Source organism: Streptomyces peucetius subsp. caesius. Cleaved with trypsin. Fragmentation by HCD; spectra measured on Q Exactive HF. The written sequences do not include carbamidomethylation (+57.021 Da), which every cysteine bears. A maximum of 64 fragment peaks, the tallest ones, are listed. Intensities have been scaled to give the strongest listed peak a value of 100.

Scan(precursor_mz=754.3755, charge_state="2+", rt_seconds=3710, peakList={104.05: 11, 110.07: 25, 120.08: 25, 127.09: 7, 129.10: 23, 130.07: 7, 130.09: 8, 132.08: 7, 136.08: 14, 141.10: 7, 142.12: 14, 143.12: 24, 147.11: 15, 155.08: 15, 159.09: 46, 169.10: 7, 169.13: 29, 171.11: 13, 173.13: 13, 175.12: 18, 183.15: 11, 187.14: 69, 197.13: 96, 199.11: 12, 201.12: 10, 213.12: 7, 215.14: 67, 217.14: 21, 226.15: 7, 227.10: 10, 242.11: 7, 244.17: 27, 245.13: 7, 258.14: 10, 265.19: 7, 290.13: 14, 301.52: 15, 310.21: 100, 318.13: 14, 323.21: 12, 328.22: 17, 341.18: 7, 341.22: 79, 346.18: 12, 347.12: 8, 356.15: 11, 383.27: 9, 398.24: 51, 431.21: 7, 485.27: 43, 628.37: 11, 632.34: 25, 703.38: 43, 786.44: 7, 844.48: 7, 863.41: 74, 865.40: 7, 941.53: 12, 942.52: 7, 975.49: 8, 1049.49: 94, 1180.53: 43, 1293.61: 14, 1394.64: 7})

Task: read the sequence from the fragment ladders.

The precursor's neutral mass is 1506.736 Da, given m/z 754.3755 and charge 2+.

y series, reading in from the C-terminus, initial value water plus a proton (19.018):
y1 147.11: +128.09 = K
y2 244.17: +97.06 = P
y3 341.22: +97.05 = P
y4 398.24: +57.02 = G
y5 485.27: +87.03 = S
y6 632.34: +147.07 = F
y7 703.38: +71.04 = A
y8 863.41: +160.03 = C(+57.02)
y9 1049.49: +186.08 = W
y10 1180.53: +131.04 = M
y11 1293.61: +113.08 = L/I
From: last y ion; to: whole peptide (MH+); difference: 214.13 = a gap, perhaps L/I + T

Starting from a proton (1.007), the b series reads from the N-terminus:
b2 215.14: +214.13 = a gap, perhaps L/I + T
b3 328.22: +113.08 = L/I

Putting the steps together: <214.13>LMWCAFSGPPK. This is not a full sequence. Any L could be I.

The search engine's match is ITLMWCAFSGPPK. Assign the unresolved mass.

Gap 214.13 -> IT (214.132)
Calculated mass 1506.736 Da; observed 1506.736 Da.

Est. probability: 0.99
Fragment annotation: 310.21 [b3-H2O] | 197.13 [b2-H2O] | 1049.49 [y9] | 341.22 [y3] | 863.41 [y8] | 187.14 [a2] | 215.14 [b2] | 398.24 [y4] | 159.09 [imm W] | 1180.53 [y10] | 485.27 [y5] | 703.38 [y7] | 244.17 [y2] | 120.08 [imm F] | 632.34 [y6] | 129.10 [y1-H2O] | 217.14 [internal LM-CO] | 328.22 [b3] | 155.08 [internal GP] | 147.11 [y1] | 1293.61 [y11] | 290.13 [internal MW-CO] | 318.13 [internal MW] | 323.21 [y3-H2O] | 346.18 [internal TLM] | 104.05 [imm M] | 130.09 [y1-NH3] | 347.12 [internal WC] | 242.11 [internal SGP] | 245.13 [internal LM] | 127.09 [internal GP-CO] | 226.15 [y2-H2O] | 431.21 [internal LMW]